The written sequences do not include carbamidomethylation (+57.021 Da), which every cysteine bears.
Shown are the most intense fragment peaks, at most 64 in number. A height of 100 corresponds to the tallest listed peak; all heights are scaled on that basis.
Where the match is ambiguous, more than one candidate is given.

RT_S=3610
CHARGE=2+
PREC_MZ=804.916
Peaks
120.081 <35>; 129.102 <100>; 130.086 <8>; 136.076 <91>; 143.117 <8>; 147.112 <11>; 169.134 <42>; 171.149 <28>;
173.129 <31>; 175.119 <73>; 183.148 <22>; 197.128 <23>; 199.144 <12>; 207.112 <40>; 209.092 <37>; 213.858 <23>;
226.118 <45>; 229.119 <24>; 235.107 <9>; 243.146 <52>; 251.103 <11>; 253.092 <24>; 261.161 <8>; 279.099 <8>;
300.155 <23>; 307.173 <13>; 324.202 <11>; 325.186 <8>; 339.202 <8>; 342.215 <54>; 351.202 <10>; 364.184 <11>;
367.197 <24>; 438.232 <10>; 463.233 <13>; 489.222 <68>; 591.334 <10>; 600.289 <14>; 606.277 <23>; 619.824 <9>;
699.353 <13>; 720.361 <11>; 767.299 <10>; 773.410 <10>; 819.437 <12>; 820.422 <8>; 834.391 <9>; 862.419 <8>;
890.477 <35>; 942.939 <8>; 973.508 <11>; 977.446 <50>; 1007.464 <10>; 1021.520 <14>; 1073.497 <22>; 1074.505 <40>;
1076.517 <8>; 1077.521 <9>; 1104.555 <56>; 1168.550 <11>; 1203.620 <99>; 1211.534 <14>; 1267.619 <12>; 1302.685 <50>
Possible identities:
  NKVVM[Oxidation]MAVETMIAR | 98%
Mods: oxidation on M5
Calculated mass: 1607.8197 Da
Bonds covered: 9 of 13
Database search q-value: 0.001
Source protein: Acyl-CoA dehydrogenase domain-containing protein (HYPDE_23628, N0B796)
Measured neutral mass: 1607.817 Da
Order not fixed by the main ion series: N1-K2, T10-A13
Ions assigned:
| m/z | ion |
|---|---|
| 1203.620 | y11-CH4SO |
| 175.119 | y1 |
| 1104.555 | y10-CH4SO |
| 342.215 | b3 |
| 243.146 | b2 |
| 1302.685 | y12-CH4SO |
| 226.118 | b2-NH3 |
| 890.477 | y8 |
| 300.155 | int. AVE |
| 1021.520 | y9 |
| 1267.619 | y11 |
| 819.437 | y7 |
| 1168.550 | y10 |
| 720.361 | y6 |
| 324.202 | b3-H2O |
| 591.334 | y5 |
| 325.186 | b3-NH3 |

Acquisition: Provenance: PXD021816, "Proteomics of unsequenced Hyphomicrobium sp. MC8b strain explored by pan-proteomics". The specimen is from Hyphomicrobium sp. MC8b. The protein sample was treated with trypsin for digestion. Instrument | Q Exactive HF.